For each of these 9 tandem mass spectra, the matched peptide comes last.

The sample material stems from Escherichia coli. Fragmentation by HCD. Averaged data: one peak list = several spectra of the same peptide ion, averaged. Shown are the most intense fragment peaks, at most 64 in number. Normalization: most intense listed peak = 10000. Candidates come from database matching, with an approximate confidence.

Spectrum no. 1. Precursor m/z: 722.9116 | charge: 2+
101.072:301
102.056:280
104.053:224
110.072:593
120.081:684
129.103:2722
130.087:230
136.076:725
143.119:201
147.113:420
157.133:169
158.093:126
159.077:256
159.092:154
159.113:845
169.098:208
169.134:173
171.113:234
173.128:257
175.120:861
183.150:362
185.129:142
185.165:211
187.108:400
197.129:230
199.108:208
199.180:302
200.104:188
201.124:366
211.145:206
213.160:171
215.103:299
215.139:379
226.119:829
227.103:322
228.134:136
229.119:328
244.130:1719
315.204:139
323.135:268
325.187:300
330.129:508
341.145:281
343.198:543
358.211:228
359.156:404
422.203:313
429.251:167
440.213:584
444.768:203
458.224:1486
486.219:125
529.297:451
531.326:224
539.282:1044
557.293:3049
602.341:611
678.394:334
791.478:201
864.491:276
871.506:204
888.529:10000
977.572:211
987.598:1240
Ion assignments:
175.120 → y1 +R
531.326 → y5
678.394 → y6 +F
791.478 → y7 +L
888.529 → y8 +P
444.768 → y8++
987.598 → y9 +V
215.103 → b2 +VD
330.129 → b3 +D
458.224 → b4 +K
557.293 → b5 +V
158.093 → y1-NH3
871.506 → y8-NH3
440.213 → b4-H2O
539.282 → b5-H2O
187.108 → a2
529.297 → a5
143.119 → internal-AV-CO
169.134 → internal-VP-CO
171.113 → internal-AV
183.150 → internal-PL-CO
197.129 → internal-VP
211.145 → internal-PL
244.130 → internal-DK
343.198 → internal-DKV
358.211 → internal-PLF
359.156 → internal-DDK
429.251 → internal-PLFA
120.081 → imm F
Rank 1: VDDKVPLFAVVSR
Assignment confidence: very high, 99%
Not ruled out: none in contention

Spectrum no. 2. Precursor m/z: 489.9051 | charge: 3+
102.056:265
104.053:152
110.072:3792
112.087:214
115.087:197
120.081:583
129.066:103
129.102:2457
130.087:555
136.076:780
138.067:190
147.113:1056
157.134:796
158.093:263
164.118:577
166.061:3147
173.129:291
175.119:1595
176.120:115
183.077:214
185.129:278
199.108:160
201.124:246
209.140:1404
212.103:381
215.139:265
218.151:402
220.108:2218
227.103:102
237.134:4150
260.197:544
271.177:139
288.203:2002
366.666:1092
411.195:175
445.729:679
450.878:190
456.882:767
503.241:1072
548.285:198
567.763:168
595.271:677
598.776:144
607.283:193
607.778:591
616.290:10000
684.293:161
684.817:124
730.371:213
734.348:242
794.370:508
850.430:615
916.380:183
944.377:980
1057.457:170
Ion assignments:
175.119 → y1 +R
288.203 → y2 +L
548.285 → y4 +ME
445.729 → y7++ +RGE
503.241 → y8++ +D
567.763 → y9++ +E
616.290 → y10++ +P
411.195 → y10+++
684.817 → y11++ +H
456.882 → y11+++
237.134 → b2 +VH
158.093 → y1-NH3
271.177 → y2-NH3
607.283 → y10-H2O++
607.778 → y10-NH3++
209.140 → a2
734.348 → p++
199.108 → internal-PE-CO
227.103 → internal-PE
684.293 → internal-PEDRGE
102.056 → imm E
104.053 → imm M
110.072 → imm H
112.087 → imm R-NH3
176.120 → y1 13C
Rank 1: VHPEDRGEMELR
Assignment confidence: very high, 99%
Not ruled out: none in contention

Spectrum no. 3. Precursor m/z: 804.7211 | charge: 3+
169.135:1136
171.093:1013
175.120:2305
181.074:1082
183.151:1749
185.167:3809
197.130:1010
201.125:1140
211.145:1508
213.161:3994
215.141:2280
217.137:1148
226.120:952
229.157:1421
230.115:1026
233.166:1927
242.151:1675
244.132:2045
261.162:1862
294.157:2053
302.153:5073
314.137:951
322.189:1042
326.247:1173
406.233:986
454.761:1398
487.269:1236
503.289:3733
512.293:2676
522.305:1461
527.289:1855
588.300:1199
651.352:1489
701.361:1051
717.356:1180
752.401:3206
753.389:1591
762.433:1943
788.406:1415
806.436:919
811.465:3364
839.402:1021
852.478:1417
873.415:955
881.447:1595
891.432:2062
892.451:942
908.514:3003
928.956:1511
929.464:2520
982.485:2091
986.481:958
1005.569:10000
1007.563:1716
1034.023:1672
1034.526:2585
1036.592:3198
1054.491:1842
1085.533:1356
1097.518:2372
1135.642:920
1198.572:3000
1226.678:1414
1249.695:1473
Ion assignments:
175.120 → y1 +R
322.189 → y2 +F
522.305 → y4 +SL
651.352 → y5 +E
752.401 → y6 +T
881.447 → y7 +E
982.485 → y8 +T
1097.518 → y9 +D
1198.572 → y10 +T
213.161 → b2 +VI
326.247 → b3 +I
717.356 → b6 +M[+15.9949]DE
839.402 → y15-H2O++
185.167 → a2
314.137 → internal-PTD
Rank 1: VIIM[+15.9949]DEPTDALTDTETESLFR
Assignment confidence: very high, 99%
Not ruled out: none in contention

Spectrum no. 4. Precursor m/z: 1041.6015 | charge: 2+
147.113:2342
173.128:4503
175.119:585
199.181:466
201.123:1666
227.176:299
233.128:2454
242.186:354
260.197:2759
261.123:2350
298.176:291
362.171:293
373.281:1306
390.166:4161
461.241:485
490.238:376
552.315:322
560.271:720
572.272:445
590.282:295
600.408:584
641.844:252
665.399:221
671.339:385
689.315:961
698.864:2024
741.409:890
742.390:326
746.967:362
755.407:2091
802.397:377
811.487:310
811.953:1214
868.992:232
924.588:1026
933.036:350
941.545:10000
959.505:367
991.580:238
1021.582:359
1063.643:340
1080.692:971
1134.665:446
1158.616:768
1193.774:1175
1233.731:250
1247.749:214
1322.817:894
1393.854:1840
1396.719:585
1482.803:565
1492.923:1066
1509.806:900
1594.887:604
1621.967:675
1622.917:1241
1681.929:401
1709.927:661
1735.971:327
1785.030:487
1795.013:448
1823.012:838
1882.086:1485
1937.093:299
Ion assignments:
147.113 → y1 +K
260.197 → y2 +I
373.281 → y3 +I
600.408 → y6 +GGI
924.588 → y9 +PQV
1080.692 → y10 +R
1193.774 → y11 +I
1322.817 → y12 +E
1393.854 → y13 +A
1492.923 → y14 +V
746.967 → y14++
1621.967 → y15 +E
811.487 → y15++
1785.030 → y16 +Y
1882.086 → y17 +P
941.545 → y17++
201.123 → b2 +TV
298.176 → b3 +P
461.241 → b4 +Y
590.282 → b5 +E
1158.616 → b10
1482.803 → b13 +PQV
1709.927 → b16 +GGI
1823.012 → b17 +I
242.186 → y2-H2O
933.036 → y17-NH3++
572.272 → b5-H2O
671.339 → b6-H2O
173.128 → a2
1681.929 → a16
1795.013 → a17
199.181 → internal-II-CO
227.176 → internal-II
233.128 → internal-PY-CO
261.123 → internal-PY
390.166 → internal-PYE
552.315 → internal-PQVGGI
560.271 → internal-PYEVA
689.315 → internal-PYEVAE
Rank 1: TVPYEVAEIRPQVGGIIIK
Assignment confidence: very high, 99%
Not ruled out: none in contention

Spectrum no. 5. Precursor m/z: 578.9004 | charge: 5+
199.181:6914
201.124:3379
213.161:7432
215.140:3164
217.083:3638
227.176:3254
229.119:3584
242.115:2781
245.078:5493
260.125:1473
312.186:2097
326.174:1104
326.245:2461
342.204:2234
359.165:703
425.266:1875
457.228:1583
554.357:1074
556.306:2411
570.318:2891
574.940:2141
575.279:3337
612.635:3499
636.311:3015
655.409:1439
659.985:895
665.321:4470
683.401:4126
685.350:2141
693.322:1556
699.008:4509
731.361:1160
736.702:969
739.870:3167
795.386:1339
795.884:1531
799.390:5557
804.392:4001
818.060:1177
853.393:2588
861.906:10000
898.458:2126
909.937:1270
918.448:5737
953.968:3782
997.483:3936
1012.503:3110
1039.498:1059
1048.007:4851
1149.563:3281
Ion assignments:
425.266 → y3 +IHR
556.306 → y4 +M
685.350 → y5 +E
229.119 → y5+++
799.390 → y6 +N
898.458 → y7 +V
1012.503 → y8 +N
1149.563 → y9 +H
739.870 → y12++ +SNK
804.392 → y13++ +E
861.906 → y14++ +D
574.940 → y14+++
918.448 → y15++ +L
612.635 → y15+++
953.968 → y16++ +A
636.311 → y16+++
997.483 → y17++ +S
665.321 → y17+++
1048.007 → y18++ +T
699.008 → y18+++
736.702 → y19+++ +I
818.060 → y21+++ +DE
213.161 → b2 +VL
326.245 → b3 +L
554.357 → b5 +LD
683.401 → b6 +E
731.361 → y12-NH3++
795.386 → y13-H2O++
795.884 → y13-NH3++
853.393 → y14-NH3++
909.937 → y15-NH3++
1039.498 → y18-NH3++
655.409 → a6
199.181 → internal-LL-CO
215.140 → internal-IT
217.083 → internal-ES
227.176 → internal-LL
242.115 → internal-TSA-H2O
245.078 → internal-DE
260.125 → internal-TSA
342.204 → internal-LLD
575.279 → y14+++ 13C
Rank 1: VLLLDEITSALDESNKHNVNEMIHR
Assignment confidence: very high, 99%
Not ruled out: none in contention

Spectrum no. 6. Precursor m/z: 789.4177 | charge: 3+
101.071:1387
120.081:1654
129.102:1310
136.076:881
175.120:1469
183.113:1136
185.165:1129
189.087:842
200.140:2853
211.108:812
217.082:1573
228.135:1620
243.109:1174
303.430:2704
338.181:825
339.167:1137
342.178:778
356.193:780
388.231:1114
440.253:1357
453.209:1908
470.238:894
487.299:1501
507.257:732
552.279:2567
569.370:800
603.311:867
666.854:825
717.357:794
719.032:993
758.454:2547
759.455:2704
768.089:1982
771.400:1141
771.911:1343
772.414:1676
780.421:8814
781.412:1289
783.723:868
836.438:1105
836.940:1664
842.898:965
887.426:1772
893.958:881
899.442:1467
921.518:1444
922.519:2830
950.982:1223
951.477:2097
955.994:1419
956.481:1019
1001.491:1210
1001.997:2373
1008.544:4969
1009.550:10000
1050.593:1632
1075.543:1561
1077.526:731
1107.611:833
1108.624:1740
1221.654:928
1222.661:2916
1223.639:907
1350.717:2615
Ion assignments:
175.120 → y1 +R
487.299 → y4 +IAQ
842.898 → y14++
899.442 → y15++ +L
955.994 → y16++ +I
1077.526 → y18++ +DK
569.370 → b5
185.165 → a2
768.089 → p-CH4SO+++
783.723 → p-NH3+++
101.071 → imm Q
136.076 → imm Y
956.481 → y16++ 13C
Rank 1: VLDKILNYTNTEM[+15.9949]KEAIAQR
Assignment confidence: high, 90%
Not ruled out: none in contention

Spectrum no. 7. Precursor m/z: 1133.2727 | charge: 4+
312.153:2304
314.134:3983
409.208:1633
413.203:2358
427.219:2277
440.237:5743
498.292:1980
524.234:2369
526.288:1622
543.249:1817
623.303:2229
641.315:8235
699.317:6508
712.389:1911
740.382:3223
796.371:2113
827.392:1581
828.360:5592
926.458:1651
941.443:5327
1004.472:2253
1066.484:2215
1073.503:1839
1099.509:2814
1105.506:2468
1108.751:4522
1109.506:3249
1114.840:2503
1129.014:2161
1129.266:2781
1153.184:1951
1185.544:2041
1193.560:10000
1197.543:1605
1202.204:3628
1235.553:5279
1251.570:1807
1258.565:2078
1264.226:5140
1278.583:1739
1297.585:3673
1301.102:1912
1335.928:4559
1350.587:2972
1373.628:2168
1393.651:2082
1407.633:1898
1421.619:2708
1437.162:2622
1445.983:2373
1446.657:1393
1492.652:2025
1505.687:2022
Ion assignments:
440.237 → y3 +QHR
699.317 → y6 +GSD
828.360 → y7 +E
941.443 → y8 +L
1235.553 → y10 +MY
1350.587 → y11 +D
1421.619 → y12 +A
1492.652 → y13 +A
1193.560 → y21++
1393.651 → y25++
1437.162 → y26++ +S
1505.687 → y27++ +H
1114.840 → y31+++
1153.184 → y32+++ +D
1202.204 → y33+++ +F
1264.226 → y34+++ +W
312.153 → b3 +VPD
413.203 → b4 +T
526.288 → b5 +L
641.315 → b6 +D
740.382 → b7 +V
926.458 → b8 +W
623.303 → b6-H2O
498.292 → a5
712.389 → a7
1129.014 → p-NH3++++
314.134 → internal-PDT
427.219 → internal-PDTL
1129.266 → p-NH3++++ 13C
Rank 1: VPDTLDVWFDSGSTHSSVVDVRPEFAGHAADMYLEGSDQHR
Assignment confidence: very high, 98%
Not ruled out: none in contention

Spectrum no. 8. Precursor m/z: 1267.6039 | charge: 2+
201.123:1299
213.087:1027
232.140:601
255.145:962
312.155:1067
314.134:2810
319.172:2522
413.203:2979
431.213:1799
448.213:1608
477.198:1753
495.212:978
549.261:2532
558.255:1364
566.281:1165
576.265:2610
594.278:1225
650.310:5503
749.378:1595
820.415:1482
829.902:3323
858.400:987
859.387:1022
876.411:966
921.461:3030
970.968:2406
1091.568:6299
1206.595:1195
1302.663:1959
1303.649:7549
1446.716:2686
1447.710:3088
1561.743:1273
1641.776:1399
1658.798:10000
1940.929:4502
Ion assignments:
232.140 → y2 +GR
319.172 → y3 +S
448.213 → y4 +E
549.261 → y5 +T
650.310 → y6 +T
749.378 → y7 +V
820.415 → y8 +A
921.461 → y9 +T
1091.568 → y11 +GI
1206.595 → y12 +N[+0.9840]
1303.649 → y13 +P
1447.710 → y15 +GS
1561.743 → y16 +N
1658.798 → y17 +P
829.902 → y17++
1940.929 → y20 +PAN
970.968 → y20++
201.123 → b2 +VT
431.213 → b4 +ET
594.278 → b5 +Y
876.411 → b8 +PAN
1641.776 → y17-NH3
312.155 → b3-H2O
413.203 → b4-H2O
576.265 → b5-H2O
858.400 → b8-H2O
859.387 → b8-NH3
566.281 → a5
213.087 → internal-PN[+0.9840]
495.212 → internal-TETY
Rank 1: VTETYPANPNGSPN[+0.9840]GITAVTTESGR
Assignment confidence: very high, 98%
Not ruled out: none in contention

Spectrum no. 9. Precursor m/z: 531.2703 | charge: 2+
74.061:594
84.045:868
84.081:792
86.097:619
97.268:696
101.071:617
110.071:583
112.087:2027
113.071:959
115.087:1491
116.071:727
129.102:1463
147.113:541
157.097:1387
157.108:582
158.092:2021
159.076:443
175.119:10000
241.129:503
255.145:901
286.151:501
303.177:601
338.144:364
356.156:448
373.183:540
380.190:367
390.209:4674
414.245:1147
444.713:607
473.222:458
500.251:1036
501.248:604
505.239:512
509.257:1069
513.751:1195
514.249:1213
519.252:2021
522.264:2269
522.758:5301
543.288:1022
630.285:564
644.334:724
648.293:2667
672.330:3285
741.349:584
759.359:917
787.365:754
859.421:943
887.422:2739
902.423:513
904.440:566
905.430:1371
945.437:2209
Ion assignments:
175.119 → y1 +R
303.177 → y2 +Q
390.209 → y3 +S
519.252 → y4 +E
648.293 → y5 +E
157.097 → b2 +VG
414.245 → b4 +TR
543.288 → b5 +E
672.330 → b6 +E
759.359 → b7 +S
887.422 → b8 +Q
157.108 → y1-H2O
158.092 → y1-NH3
286.151 → y2-NH3
373.183 → y3-NH3
501.248 → y4-H2O
630.285 → y5-H2O
787.365 → y6-NH3
444.713 → y7-NH3++
945.437 → y8-NH3
473.222 → y8-NH3++
741.349 → b7-H2O
129.102 → a2
644.334 → a6
859.421 → a8
522.264 → p-H2O++
522.758 → p-NH3++
159.076 → internal-GT
74.061 → imm T
84.045 → imm E-H2O
101.071 → imm Q
112.087 → imm R-NH3
Rank 1: VGTREESQR
Assignment confidence: very high, 99%
Not ruled out: none in contention